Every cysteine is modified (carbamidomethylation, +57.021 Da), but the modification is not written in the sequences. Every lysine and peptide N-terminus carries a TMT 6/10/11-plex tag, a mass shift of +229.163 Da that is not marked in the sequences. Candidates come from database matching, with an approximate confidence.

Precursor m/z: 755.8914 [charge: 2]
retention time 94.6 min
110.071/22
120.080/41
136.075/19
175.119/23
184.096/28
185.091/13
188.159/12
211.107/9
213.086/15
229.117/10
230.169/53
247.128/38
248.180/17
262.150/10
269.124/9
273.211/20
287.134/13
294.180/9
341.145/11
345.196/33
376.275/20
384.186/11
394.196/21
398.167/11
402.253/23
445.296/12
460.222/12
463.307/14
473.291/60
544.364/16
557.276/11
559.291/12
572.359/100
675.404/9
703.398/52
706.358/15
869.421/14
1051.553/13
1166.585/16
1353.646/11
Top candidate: N(deam)DVFYLQPER (0.99)
Formula: C66[13C]4H104N15[15N]O21
Calculated monoisotopic mass: 1509.7666 Da
Explained intensity: 32%
Bond coverage: 6 of 9
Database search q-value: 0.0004
Neutral mass: 1509.768 Da
Explained peaks:
* 175.119 = y1
* 1051.553 = y8
* 1166.585 = y9
* 345.196 = b1
* 460.222 = b2
* 559.291 = b3
* 706.358 = b4
* 869.421 = b5
* 287.134 = y2-NH3
* 384.186 = y3-NH3
* 120.080 = imm. F
* 136.075 = imm. Y
* 230.169 = tag ion

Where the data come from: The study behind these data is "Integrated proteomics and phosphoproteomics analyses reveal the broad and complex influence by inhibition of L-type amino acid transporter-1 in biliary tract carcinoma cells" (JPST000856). The specimen is from Homo sapiens. Conditions of this sample: strain: KKU-213; material: biliary tract cancer cells; extract: whole proteome. Digestion: trypsin. Recorded on Q Exactive.